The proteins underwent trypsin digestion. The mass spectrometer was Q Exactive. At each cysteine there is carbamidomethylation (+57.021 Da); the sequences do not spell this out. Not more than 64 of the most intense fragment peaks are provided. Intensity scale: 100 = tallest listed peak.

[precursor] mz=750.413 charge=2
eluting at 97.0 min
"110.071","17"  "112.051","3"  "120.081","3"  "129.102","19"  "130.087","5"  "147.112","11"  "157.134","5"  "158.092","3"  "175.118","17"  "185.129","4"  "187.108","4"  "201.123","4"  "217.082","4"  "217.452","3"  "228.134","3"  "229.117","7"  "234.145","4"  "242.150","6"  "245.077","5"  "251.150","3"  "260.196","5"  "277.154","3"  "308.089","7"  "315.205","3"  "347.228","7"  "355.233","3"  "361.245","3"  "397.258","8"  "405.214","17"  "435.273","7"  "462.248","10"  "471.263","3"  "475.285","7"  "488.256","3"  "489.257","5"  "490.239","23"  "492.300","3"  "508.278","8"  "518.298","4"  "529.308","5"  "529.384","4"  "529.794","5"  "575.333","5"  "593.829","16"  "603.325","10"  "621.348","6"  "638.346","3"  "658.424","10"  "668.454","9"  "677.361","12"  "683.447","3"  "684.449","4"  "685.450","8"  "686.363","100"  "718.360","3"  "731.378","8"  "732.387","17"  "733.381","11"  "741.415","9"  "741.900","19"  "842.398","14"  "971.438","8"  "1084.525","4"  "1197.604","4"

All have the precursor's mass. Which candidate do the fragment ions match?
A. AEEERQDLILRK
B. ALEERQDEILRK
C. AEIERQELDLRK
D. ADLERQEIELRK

Candidate B. Ion matches (b and y): 6 for A, 11 for B, 6 for C and 6 for D.

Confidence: confident, 99%
Labelled peaks: 147.112 y1; 529.384 y4; 658.424 y5; 529.308 y8++; 593.829 y9++; 185.129 b2; 842.398 b7; 971.438 b8; 1084.525 b9; 1197.604 b10; 677.361 b11++; 129.102 y1-H2O; 130.087 y1-NH3; 157.134 a2; 741.900 parent-NH3++